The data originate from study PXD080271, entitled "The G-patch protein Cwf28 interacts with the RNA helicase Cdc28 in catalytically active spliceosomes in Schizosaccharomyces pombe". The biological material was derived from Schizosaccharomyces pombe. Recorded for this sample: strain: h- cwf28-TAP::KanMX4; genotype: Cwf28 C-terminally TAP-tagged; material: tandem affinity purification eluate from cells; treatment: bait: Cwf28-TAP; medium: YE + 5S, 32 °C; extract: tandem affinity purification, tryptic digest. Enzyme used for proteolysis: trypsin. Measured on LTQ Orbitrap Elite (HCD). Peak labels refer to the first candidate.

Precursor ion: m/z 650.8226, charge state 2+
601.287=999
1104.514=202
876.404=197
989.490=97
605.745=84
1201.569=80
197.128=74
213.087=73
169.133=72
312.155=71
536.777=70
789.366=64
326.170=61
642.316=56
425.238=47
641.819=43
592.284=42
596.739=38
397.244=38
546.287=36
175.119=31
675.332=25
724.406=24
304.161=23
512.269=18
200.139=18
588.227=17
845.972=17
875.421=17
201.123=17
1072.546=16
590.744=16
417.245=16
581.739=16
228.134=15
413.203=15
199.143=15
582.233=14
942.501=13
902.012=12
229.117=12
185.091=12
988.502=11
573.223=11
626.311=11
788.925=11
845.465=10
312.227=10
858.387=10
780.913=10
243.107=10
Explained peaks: 169.133 (a2+), 175.119 (y1+), 185.091 (internal-PD-CO), 197.128 (b2+), 201.123 (internal-LS), 213.087 (internal-PD), 229.117 (internal-DL), 304.161 (y2+), 312.155 (b3+), 326.170 (internal-PDL), 397.244 (a4+), 413.203 (internal-PDLS), 417.245 (y3+), 425.238 (b4+), 512.269 (b5+), 546.287 (y4+), 592.284 (y10-H2O++), 601.287 (y10++), 626.311 (b6+), 641.819 (parent-H2O++), 642.316 (parent-H2O++ iso1), 675.332 (y5+), 789.366 (y6+), 858.387 (y7-H2O+), 876.404 (y7+), 989.490 (y8+), 1104.514 (y9+), 1201.569 (y10+)
Interpretation: VPDLSNEEIER (secure)
Mods: none
Elemental formula: C54H89N15O22
Monoisotopic mass: 1299.6307 Da
Precursor error: -0.0 ppm
Backbone bonds with an ion: 10 of 10
Taxon: Schizosaccharomyces pombe
Precursor neutral mass: 1299.631 Da